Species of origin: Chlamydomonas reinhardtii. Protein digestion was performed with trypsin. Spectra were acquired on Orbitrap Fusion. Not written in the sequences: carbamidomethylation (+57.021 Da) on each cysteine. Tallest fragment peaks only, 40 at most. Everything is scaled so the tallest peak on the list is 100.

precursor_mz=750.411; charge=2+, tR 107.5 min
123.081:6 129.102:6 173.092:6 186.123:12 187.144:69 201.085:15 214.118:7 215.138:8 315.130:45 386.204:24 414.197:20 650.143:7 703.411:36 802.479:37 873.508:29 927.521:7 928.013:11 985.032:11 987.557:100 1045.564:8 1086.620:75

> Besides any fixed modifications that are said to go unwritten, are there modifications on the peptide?
No, nothing to report.

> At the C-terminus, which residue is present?
Arginine, symbol R.

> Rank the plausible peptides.
AENVVNAVSQIVTR
Chance of being right: 99%
Runners-up: none found

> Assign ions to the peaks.
987.56 -> y9, 1086.62 -> y10, 315.13 -> b3, 802.48 -> y7, 703.41 -> y6, 873.51 -> y8, 386.20 -> a4, 414.20 -> b4, 201.09 -> b2, 186.12 -> int NV-CO, 214.12 -> int NV, 173.09 -> a2

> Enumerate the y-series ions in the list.
y6, y7, y8, y9 and y10.